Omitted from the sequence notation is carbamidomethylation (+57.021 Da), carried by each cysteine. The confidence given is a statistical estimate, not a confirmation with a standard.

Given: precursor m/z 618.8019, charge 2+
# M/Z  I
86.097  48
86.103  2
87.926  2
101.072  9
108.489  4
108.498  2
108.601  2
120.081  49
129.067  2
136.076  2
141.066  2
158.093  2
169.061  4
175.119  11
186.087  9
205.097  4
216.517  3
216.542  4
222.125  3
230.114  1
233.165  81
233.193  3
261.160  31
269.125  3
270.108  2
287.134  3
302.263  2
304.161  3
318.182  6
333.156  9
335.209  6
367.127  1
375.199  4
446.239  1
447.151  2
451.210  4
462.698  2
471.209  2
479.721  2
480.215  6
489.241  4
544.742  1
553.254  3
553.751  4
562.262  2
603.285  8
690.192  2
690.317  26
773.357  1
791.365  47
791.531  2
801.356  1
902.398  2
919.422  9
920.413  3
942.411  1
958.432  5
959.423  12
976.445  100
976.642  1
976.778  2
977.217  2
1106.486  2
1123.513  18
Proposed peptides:
1. IFGQTSNNAER (confidence 99%)
Calculated mass: 1235.5895 Da
Backbone bonds with an ion: 10 of 10
Source protein: RxLR effector protein (Esi_0022_0100, D8LIG5)
Protein positions: 93-103
Organism: Ectocarpus siliculosus
Neutral mass: 1235.589 Da
Residues whose order the peaks leave open: none
Ions assigned: {"175.119": "y1 +R", "304.161": "y2 +E", "375.199": "y3 +A", "489.241": "y4 +N", "603.285": "y5 +N", "690.317": "y6 +S", "791.365": "y7 +T", "919.422": "y8 +Q", "976.445": "y9 +G", "1123.513": "y10 +F", "562.262": "y10++", "261.160": "b2 +IF", "318.182": "b3 +G", "446.239": "b4 +Q", "158.093": "y1-NH3", "287.134": "y2-NH3", "773.357": "y7-H2O", "902.398": "y8-NH3", "451.210": "y8-H2O++", "958.432": "y9-H2O", "959.423": "y9-NH3", "479.721": "y9-H2O++", "480.215": "y9-NH3++", "1106.486": "y10-NH3", "553.254": "y10-H2O++", "553.751": "y10-NH3++", "233.165": "a2", "186.087": "GQ internal", "205.097": "FG internal", "230.114": "QT internal", "333.156": "FGQ internal", "86.097": "imm. L/I", "101.072": "imm. Q", "120.081": "imm. F"}

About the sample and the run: The biological source of the sample is Ectocarpus siliculosus. The study surveys histone post-translational modifications in the brown alga Ectocarpus by mass spectrometry of gel-purified histones. It combines this census with ChIP-seq and RNA-seq of sporophyte and gametophyte generations to relate histone marks to generation-biased gene expression. The deposited runs are identification runs. Recorded for this sample: strain: Ec32; material: histones from isolated nuclei; extract: acid-extracted histones, SDS-PAGE gel band, protease digest. Peptides were produced with trypsin as the protease. For these measurements the instrument was Q Exactive HF-X and fragmentation was done by HCD.